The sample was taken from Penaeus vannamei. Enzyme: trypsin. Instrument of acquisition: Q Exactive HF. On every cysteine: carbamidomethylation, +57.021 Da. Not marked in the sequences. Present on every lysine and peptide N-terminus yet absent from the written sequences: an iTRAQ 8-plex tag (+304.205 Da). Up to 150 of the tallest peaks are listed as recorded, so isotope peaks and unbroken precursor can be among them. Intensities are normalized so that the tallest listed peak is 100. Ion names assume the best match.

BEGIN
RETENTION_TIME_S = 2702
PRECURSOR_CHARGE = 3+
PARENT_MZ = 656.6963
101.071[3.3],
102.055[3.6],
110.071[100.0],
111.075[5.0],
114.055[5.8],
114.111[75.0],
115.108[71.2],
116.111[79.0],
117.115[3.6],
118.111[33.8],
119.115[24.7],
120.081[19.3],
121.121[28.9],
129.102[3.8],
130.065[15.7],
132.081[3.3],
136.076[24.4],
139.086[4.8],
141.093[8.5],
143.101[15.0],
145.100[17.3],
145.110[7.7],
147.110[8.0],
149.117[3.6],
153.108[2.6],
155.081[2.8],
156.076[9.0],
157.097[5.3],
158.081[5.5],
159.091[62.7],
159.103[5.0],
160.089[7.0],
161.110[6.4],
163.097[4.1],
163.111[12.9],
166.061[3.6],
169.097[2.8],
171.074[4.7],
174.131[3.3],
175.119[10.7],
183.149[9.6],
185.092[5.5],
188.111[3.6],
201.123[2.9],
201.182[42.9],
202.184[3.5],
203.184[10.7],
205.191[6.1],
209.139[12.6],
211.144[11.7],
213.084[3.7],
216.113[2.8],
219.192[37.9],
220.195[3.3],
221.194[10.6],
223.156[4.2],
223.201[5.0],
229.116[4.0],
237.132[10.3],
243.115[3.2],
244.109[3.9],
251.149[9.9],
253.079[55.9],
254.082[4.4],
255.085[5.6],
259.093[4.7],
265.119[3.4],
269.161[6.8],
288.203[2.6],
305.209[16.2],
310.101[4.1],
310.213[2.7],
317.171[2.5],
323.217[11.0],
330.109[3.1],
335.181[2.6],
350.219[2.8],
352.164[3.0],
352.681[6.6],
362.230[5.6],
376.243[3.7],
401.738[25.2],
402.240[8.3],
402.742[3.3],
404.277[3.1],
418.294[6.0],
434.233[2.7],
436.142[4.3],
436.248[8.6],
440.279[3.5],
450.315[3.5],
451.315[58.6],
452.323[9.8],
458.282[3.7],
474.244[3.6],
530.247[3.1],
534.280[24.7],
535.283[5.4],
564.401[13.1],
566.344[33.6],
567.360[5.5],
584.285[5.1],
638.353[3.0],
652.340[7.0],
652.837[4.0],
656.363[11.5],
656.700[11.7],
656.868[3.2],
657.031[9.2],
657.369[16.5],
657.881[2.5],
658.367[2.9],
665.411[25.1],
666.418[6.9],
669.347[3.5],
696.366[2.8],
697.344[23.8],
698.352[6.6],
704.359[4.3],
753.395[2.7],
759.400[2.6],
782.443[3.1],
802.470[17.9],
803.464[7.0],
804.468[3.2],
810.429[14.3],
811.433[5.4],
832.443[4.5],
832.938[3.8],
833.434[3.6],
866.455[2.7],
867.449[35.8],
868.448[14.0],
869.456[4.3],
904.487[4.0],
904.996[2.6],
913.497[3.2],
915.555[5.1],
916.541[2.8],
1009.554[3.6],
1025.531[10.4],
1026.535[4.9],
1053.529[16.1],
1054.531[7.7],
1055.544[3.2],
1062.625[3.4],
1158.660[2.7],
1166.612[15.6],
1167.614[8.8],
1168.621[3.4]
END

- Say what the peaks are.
  H immonium: 110.071
reporter: 116.111
reporter: 114.111
reporter: 115.108
W immonium: 159.091
y1: 451.315
b6: 867.449
reporter: 118.111
y2: 566.344
reporter: 121.121
y4²⁺: 401.738
y3: 665.411
reporter: 119.115
b3: 534.280
Y immonium: 136.076
b4: 697.344
y4: 802.470
prec³⁺ 2nd isotope: 657.369
b7: 1053.529
b8: 1166.612
b5: 810.429
b6 isotope: 868.448
int HV-CO: 209.139
prec³⁺: 656.700
a7: 1025.531
int HV: 237.132
int LH: 251.149
y1 isotope: 452.323
prec³⁺ isotope: 657.031
b8 isotope: 1167.614
y4²⁺ isotope: 402.240
b7 isotope: 1054.531
b9²⁺: 652.340
y3 isotope: 666.418
b4 isotope: 698.352
b1: 362.230
b5 isotope: 811.433
b3 isotope: 535.283
y5: 915.555
H immonium isotope: 111.075
a7 isotope: 1026.535
b6 2nd isotope: 869.456
int LH-CO: 223.156
b9²⁺ isotope: 652.837
int GW: 244.109
y5²⁺: 458.282
reporter: 117.115
a4: 669.347
b8 2nd isotope: 1168.621
y4²⁺ 2nd isotope: 402.742
b7 2nd isotope: 1055.544
int LHV: 350.219
int GW-CO: 216.113
y7: 1158.660

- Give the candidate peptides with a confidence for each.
  GGN[+0.9840]YIGWLHVDK
Probability correct: 0.95

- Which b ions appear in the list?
  b1, b3, b4, b5, b6, b7, b8 and b9.